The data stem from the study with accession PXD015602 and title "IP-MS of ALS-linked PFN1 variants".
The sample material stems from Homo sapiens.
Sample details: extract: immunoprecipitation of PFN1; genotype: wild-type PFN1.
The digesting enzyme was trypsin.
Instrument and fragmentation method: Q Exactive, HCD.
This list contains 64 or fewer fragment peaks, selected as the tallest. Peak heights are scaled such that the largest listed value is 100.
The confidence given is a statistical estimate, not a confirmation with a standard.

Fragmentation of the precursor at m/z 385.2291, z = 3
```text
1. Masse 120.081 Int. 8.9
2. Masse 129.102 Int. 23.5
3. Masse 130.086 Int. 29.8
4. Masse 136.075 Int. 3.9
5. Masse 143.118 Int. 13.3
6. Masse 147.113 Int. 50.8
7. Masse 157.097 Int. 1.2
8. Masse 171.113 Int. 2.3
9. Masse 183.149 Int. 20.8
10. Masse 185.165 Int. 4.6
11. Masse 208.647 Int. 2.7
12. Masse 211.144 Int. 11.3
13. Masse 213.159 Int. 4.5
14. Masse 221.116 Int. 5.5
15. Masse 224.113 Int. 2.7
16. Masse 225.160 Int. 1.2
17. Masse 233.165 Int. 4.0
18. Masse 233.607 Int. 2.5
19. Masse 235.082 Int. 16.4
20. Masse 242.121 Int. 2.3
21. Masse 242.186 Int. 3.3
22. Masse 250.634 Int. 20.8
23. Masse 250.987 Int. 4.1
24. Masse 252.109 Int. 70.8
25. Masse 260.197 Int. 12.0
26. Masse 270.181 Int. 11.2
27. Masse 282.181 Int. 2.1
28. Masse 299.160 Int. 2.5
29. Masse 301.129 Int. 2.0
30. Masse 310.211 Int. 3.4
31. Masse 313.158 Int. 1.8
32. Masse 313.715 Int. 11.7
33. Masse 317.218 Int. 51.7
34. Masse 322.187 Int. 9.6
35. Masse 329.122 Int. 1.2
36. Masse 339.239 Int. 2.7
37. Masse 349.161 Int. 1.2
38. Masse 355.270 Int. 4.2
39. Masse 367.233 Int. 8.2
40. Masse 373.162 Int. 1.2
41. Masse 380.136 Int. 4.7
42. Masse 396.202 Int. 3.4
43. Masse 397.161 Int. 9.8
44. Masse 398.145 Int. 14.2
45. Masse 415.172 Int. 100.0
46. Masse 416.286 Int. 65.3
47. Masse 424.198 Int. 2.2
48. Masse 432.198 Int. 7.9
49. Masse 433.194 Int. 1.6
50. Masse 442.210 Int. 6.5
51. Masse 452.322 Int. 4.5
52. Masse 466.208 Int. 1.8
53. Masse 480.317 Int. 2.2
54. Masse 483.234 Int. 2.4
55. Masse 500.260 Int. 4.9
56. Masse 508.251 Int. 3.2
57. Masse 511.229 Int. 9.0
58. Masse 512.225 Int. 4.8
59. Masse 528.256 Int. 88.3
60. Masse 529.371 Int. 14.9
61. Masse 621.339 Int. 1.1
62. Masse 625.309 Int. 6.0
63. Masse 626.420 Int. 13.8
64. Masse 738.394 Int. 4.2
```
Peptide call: NHYIPLVGIK [confident]
Modified residues: none
Molecular formula: C55H88N14O13
Error: -0.1 ppm
Bonds covered: 8 of 9
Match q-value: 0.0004
Neutral mass: 1152.665 Da
Residues the ladder does not order: N1-H2
What each peak is:
```text
1. Masse 120.081 Int. 8.9 "?"
2. Masse 129.102 Int. 23.5 "y1-H2O"
3. Masse 130.086 Int. 29.8 "y1-NH3"
4. Masse 136.075 Int. 3.9 "immonium Y"
5. Masse 143.118 Int. 13.3 "int(GI-CO)"
6. Masse 147.113 Int. 50.8 "y1"
7. Masse 157.097 Int. 1.2 "int(VG)"
8. Masse 171.113 Int. 2.3 "int(GI)"
9. Masse 183.149 Int. 20.8 "int(IP-CO)"
10. Masse 185.165 Int. 4.6 "int(LV-CO)"
11. Masse 208.647 Int. 2.7 "y4^2+"
12. Masse 211.144 Int. 11.3 "int(IP)"
13. Masse 213.159 Int. 4.5 "int(LV)"
14. Masse 221.116 Int. 5.5 "?"
15. Masse 224.113 Int. 2.7 "a2"
16. Masse 225.160 Int. 1.2 "?"
17. Masse 233.165 Int. 4.0 "?"
18. Masse 233.607 Int. 2.5 "?"
19. Masse 235.082 Int. 16.4 "b2-NH3"
20. Masse 242.121 Int. 2.3 "?"
21. Masse 242.186 Int. 3.3 "y2-H2O"
22. Masse 250.634 Int. 20.8 "?"
23. Masse 250.987 Int. 4.1 "?"
24. Masse 252.109 Int. 70.8 "b2"
25. Masse 260.197 Int. 12.0 "y2"
26. Masse 270.181 Int. 11.2 "int(LVG)"
27. Masse 282.181 Int. 2.1 "?"
28. Masse 299.160 Int. 2.5 "?"
29. Masse 301.129 Int. 2.0 "int(HY)"
30. Masse 310.211 Int. 3.4 "int(PLV)"
31. Masse 313.158 Int. 1.8 "b5^2+"
32. Masse 313.715 Int. 11.7 "y6^2+"
33. Masse 317.218 Int. 51.7 "y3"
34. Masse 322.187 Int. 9.6 "?"
35. Masse 329.122 Int. 1.2 "?"
36. Masse 339.239 Int. 2.7 "?"
37. Masse 349.161 Int. 1.2 "?"
38. Masse 355.270 Int. 4.2 "?"
39. Masse 367.233 Int. 8.2 "int(PLVG)"
40. Masse 373.162 Int. 1.2 "?"
41. Masse 380.136 Int. 4.7 "?"
42. Masse 396.202 Int. 3.4 "?"
43. Masse 397.161 Int. 9.8 "b3-H2O"
44. Masse 398.145 Int. 14.2 "b3-NH3"
45. Masse 415.172 Int. 100.0 "b3"
46. Masse 416.286 Int. 65.3 "y4"
47. Masse 424.198 Int. 2.2 "?"
48. Masse 432.198 Int. 7.9 "?"
49. Masse 433.194 Int. 1.6 "?"
50. Masse 442.210 Int. 6.5 "?"
51. Masse 452.322 Int. 4.5 "?"
52. Masse 466.208 Int. 1.8 "?"
53. Masse 480.317 Int. 2.2 "int(PLVGI)"
54. Masse 483.234 Int. 2.4 "?"
55. Masse 500.260 Int. 4.9 "a4"
56. Masse 508.251 Int. 3.2 "?"
57. Masse 511.229 Int. 9.0 "b4-NH3"
58. Masse 512.225 Int. 4.8 "?"
59. Masse 528.256 Int. 88.3 "b4"
60. Masse 529.371 Int. 14.9 "y5"
61. Masse 621.339 Int. 1.1 "?"
62. Masse 625.309 Int. 6.0 "b5"
63. Masse 626.420 Int. 13.8 "y6"
64. Masse 738.394 Int. 4.2 "b6"
```